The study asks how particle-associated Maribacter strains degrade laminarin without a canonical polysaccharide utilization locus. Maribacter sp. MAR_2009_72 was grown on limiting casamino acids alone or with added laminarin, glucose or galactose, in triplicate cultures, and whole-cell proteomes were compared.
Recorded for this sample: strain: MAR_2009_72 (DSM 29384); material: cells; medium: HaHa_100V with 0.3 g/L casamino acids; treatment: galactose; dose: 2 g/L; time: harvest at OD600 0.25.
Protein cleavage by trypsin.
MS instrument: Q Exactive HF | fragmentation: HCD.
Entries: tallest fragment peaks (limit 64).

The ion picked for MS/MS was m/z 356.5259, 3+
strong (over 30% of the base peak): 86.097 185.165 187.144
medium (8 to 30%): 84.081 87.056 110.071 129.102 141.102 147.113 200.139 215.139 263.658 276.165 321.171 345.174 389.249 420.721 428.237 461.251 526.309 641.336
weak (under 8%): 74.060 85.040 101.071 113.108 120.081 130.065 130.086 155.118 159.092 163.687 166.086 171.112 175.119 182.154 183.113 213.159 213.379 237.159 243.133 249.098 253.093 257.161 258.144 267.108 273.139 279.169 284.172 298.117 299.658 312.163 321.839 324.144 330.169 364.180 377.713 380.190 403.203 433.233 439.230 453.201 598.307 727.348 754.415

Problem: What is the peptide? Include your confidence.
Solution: NILEHWQK
Probability correct: 99%

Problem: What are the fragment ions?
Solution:
147.11: y1 +K
74.06: y1(2+)
461.25: y3 +WQ
598.31: y4 +H
299.66: y4(2+)
727.35: y5 +E
364.18: y5(2+)
420.72: y6(2+) +L
129.10: y1-H2O
130.09: y1-NH3
257.16: y2-H2O
258.14: y2-NH3
87.06: a1
200.14: a2
380.19: internal LEH
84.08: imm(K-NH3)
86.10: imm(L/I)
101.07: imm(Q)
110.07: imm(H)
159.09: imm(W)
Probable co-eluting peptide: VITLDHITR (3+), giving y1 175.12, b2 213.16, y2 276.17, y3 389.25, y4 526.31, y5 641.34, y6 754.42